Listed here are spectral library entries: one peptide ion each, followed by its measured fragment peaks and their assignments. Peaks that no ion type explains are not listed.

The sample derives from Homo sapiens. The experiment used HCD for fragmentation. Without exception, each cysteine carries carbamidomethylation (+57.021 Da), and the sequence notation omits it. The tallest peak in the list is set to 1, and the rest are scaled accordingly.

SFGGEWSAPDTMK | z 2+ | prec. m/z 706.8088
{102.055, 0.045} <immonium E>
{115.050, 0.047} <int GG>
{120.081, 0.281} <immonium F>
{129.102, 0.042} <y_1-H2O>
{130.086, 0.041} <y_1-NH3>
{147.113, 0.082} <y_1>
{159.091, 0.137} <immonium W>
{205.097, 0.027} <int FG>
{207.113, 1.000} <a_2>
{235.107, 0.220} <b_2>
{244.092, 0.092} <int GGE>
{274.118, 0.035} <b_3-H2O>
{278.153, 0.047} <y_2>
{292.128, 0.073} <b_3>
{296.123, 0.026} <int PDT-H2O>
{314.134, 0.062} <int PDT>
{349.150, 0.044} <b_4>
{379.200, 0.115} <y_3>
{391.161, 0.031} <int FGGE>
{430.173, 0.028} <int GGEW>
{445.175, 0.027} <int PDTM>
{450.195, 0.029} <a_5>
{460.180, 0.047} <b_5-H2O>
{478.192, 0.037} <b_5>
{494.228, 0.031} <y_4>
{573.270, 0.053} <y_5-H2O>
{591.280, 0.576} <y_5>
{662.317, 0.220} <y_6>
{664.270, 0.028} <b_6>
{731.340, 0.027} <y_7-H2O>
{749.349, 0.462} <y_7>
{917.415, 0.030} <y_8-H2O>
{935.428, 0.353} <y_8>
{1064.470, 0.058} <y_9>
{1121.490, 0.075} <y_10>
{1160.502, 0.026} <y_11-H2O>
{1178.513, 0.350} <y_11>
Est. probability: 99%

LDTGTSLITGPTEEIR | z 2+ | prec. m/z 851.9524
{175.119, 0.160} <y_1>
{201.123, 0.158} <a_2>
{229.118, 0.143} <b_2>
{288.203, 0.120} <y_2>
{312.155, 0.072} <b_3-H2O>
{330.166, 0.088} <b_3>
{557.258, 0.104} <b_6-H2O>
{575.270, 0.061} <b_6>
{670.339, 0.111} <b_7-H2O>
{744.389, 0.185} <y_6>
{801.410, 0.458} <y_7>
{902.459, 1.000} <y_8>
{1015.542, 0.645} <y_9>
{1128.626, 0.200} <y_10>
{1215.659, 0.300} <y_11>
{1316.704, 0.054} <y_12>
{1373.723, 0.075} <y_13>
Est. probability: 99%

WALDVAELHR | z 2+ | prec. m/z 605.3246
{102.055, 0.161} <immonium E>
{110.072, 0.585} <immonium H>
{159.092, 0.645} <immonium W>
{175.119, 1.000} <y_1>
{230.129, 0.465} <a_2>
{258.124, 0.521} <b_2>
{300.157, 0.116} <int ALD>
{425.262, 0.162} <y_3>
{554.309, 0.147} <y_4>
{596.807, 0.163} <parent-NH3++>
{625.343, 0.530} <y_5>
{724.410, 0.458} <y_6>
{839.438, 0.500} <y_7>
{952.522, 0.436} <y_8>
{1023.559, 0.196} <y_9>
Est. probability: 99%

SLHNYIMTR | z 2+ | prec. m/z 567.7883
{110.071, 0.509} <immonium H>
{136.075, 0.142} <immonium Y>
{158.092, 0.017} <y_1-NH3>
{173.128, 0.242} <a_2>
{175.119, 0.087} <y_1>
{201.123, 0.027} <b_2>
{224.113, 0.018} <int HN-CO>
{251.150, 0.037} <int LH>
{252.108, 0.168} <int HN>
{259.139, 0.041} <y_2-NH3>
{276.166, 0.037} <y_2>
{278.113, 0.018} <int NY>
{320.171, 0.190} <b_3-H2O>
{338.181, 0.235} <b_3>
{390.176, 0.036} <y_3-NH3>
{391.196, 0.029} <int NYI>
{407.206, 0.106} <y_3>
{415.170, 0.025} <int HNY>
{452.225, 0.082} <b_4>
{458.725, 0.028} <y_7-H2O++>
{459.217, 0.108} <y_7-NH3++>
{467.731, 1.000} <y_7++>
{520.290, 0.188} <y_4>
{524.271, 0.045} <y_8++>
{528.256, 0.019} <int LHNY>
{558.786, 0.029} <parent-H2O++>
{559.279, 0.065} <parent-NH3++>
{587.293, 0.018} <a_5>
{615.285, 0.044} <b_5>
{683.353, 0.384} <y_5>
{728.372, 0.024} <b_6>
{797.396, 0.889} <y_6>
{917.433, 0.027} <y_7-NH3>
{934.455, 0.232} <y_7>
Est. probability: 99%

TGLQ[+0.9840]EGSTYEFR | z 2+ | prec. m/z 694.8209
{120.081, 0.268} <immonium F>
{131.081, 0.099} <a_2>
{136.076, 0.243} <immonium Y>
{143.118, 0.211} <int GL-CO>
{158.092, 0.080} <y_1-NH3>
{159.077, 0.246} <b_2>
{171.113, 0.098} <int GL>
{175.119, 0.351} <y_1>
{215.139, 0.104} <int LQ[+0.9840]-CO>
{243.134, 0.098} <int LQ[+0.9840]>
{244.167, 0.060} <a_3>
{254.151, 0.056} <b_3-H2O>
{272.160, 0.204} <b_3>
{305.161, 0.078} <y_2-NH3>
{322.187, 0.284} <y_2>
{401.205, 0.054} <b_4>
{451.231, 0.150} <y_3>
{614.294, 0.160} <y_4>
{715.340, 0.175} <y_5>
{802.376, 0.195} <y_6>
{859.394, 1.000} <y_7>
{970.425, 0.163} <y_8-H2O>
{988.437, 0.833} <y_8>
{1099.472, 0.230} <y_9-H2O>
{1117.480, 0.474} <y_9>
{1287.593, 0.056} <y_11>
Est. probability: 99%